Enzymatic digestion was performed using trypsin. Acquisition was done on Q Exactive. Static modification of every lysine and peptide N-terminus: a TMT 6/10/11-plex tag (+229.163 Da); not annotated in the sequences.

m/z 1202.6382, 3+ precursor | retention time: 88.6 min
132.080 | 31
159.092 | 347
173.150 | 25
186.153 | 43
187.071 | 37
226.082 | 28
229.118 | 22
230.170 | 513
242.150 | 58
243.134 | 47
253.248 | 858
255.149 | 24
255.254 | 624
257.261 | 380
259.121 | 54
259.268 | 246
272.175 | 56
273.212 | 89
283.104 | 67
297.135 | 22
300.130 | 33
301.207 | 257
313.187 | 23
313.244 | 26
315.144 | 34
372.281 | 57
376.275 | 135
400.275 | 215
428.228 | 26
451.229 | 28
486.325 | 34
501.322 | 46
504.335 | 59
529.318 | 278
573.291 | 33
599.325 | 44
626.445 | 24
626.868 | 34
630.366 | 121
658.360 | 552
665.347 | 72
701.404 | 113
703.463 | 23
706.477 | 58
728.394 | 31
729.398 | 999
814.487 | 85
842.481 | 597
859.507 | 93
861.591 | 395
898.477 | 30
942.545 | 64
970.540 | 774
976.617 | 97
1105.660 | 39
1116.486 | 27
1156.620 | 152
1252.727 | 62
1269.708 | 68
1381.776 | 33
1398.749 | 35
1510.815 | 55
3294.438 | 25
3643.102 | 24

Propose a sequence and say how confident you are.
#1 AVEEAIQWLEGNQLGEVEEFEDKQK	99%

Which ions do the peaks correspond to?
{"729.398": "b5", "970.540": "b7", "842.481": "b6", "658.360": "b4", "230.170": "whole tag", "861.591": "y3", "159.092": "immonium W", "529.318": "b3", "301.207": "b1", "400.275": "b2", "1156.620": "b8", "376.275": "y1", "630.366": "a4", "701.404": "a5", "976.617": "y4", "273.212": "a1", "814.487": "a6", "1269.708": "b9", "942.545": "a7", "1252.727": "y6", "504.335": "y2", "242.150": "IQ internal", "372.281": "a2", "1510.815": "y8", "243.134": "LE internal", "501.322": "a3", "1105.660": "y5", "187.071": "EG internal", "1398.749": "b10", "315.144": "QW internal", "626.868": "y6(2+)", "486.325": "y2-18", "300.130": "GNQ internal", "1381.776": "y7", "898.477": "y11(2+)", "428.228": "IQW internal", "313.187": "AIQ internal", "229.118": "VE internal"}

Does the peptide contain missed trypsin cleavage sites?
The missed-cleavage count is 1, with no cut after K23.